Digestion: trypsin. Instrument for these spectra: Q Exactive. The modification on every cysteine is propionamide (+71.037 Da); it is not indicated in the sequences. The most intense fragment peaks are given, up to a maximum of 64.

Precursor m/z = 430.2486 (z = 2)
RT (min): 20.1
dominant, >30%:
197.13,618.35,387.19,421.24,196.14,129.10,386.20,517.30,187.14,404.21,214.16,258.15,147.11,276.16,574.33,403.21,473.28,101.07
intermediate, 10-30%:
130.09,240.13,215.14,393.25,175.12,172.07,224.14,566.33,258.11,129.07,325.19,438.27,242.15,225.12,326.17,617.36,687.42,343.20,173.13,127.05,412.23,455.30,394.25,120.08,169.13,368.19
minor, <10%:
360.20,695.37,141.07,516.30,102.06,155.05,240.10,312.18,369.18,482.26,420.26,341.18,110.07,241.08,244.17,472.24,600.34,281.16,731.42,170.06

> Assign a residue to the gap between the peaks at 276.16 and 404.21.
Gap 128.05: glutamine (Q), residue mass 128.06.

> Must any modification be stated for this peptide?
Negative.

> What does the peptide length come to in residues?
7 residues in total.

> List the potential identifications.
QLTLQEK
Probability correct: 99%
Also possible: none in contention

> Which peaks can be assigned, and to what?
197.13	internal LT-H2O
618.35	y5
387.19	y3-NH3
421.24	precursor-H2O²⁺
129.10	y1-H2O
386.20	y3-H2O
517.30	y4
187.14	internal LT-CO
404.21	y3
214.16	a2
258.15	y2-H2O
147.11	y1
276.16	y2
101.07	a1
130.09	y1-NH3
215.14	internal LT
224.14	b2-H2O
566.33	b5-H2O
258.11	internal QE
325.19	b3-H2O
438.27	b4-H2O
242.15	b2
225.12	b2-NH3
326.17	b3-NH3
695.37	b6-H2O
102.06	immonium E
240.10	internal QE-H2O
472.24	internal TLQE
600.34	y5-H2O

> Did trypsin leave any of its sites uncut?
No missed sites.

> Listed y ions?
y1, y2, y3, y4 and y5.

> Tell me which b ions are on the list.
b2.

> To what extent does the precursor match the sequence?
Against the calculated m/z of 430.2478, the error is +1.8 ppm.